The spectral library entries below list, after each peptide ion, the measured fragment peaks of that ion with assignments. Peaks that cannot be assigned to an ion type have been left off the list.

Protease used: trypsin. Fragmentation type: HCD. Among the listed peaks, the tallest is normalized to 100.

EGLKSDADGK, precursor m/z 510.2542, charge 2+
84.080 26 immonium K-NH3
86.096 13 immonium L/I
129.102 88 y1-H2O
130.086 13 y1-NH3
147.112 28 y1
186.123 14 y2-H2O
187.071 17 b2
204.134 83 y2
360.679 12 y7²⁺
390.196 12 y4
445.732 26 y9²⁺
501.248 100 prec-H2O²⁺
574.252 8 y6-H2O
592.255 40 y6
612.301 9 b6-H2O
720.349 18 y7
798.359 19 b8-H2O
816.372 21 b8
Assignment confidence: 99%

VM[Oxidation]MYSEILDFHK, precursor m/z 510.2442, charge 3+
110.072 24 immonium H
129.101 31 y1-H2O
136.075 44 immonium Y
147.112 34 y1
247.112 40 b2
284.168 47 y2
431.247 50 y3
546.260 60 y4
659.352 100 y5
988.524 77 y8
Assignment confidence: 95%

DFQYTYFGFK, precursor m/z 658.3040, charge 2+
120.080 13 immonium F
130.086 2 y1-NH3
136.075 6 immonium Y
147.112 11 y1
235.107 100 a2
245.092 3 b2-H2O
247.107 5 internal YT-H2O
263.103 19 b2
265.117 4 internal YT
294.183 8 y2
351.203 21 y3
391.164 14 b3
498.273 28 y4
518.255 21 y8-H2O²⁺
661.337 21 y5
762.385 36 y6
908.419 5 y7-NH3
925.451 58 y7
1035.489 5 y8-H2O
1036.489 21 y8-NH3
1053.514 18 y8
Assignment confidence: 99%

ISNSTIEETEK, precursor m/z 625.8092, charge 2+
87.055 16 immonium N
129.102 35 y1-H2O
130.084 28 y1-NH3
147.113 43 y1
173.127 50 a2
201.121 61 b2
377.209 51 y3
748.373 58 y6
849.421 61 y7
1050.486 82 y9
1137.524 100 y10
Assignment confidence: 99%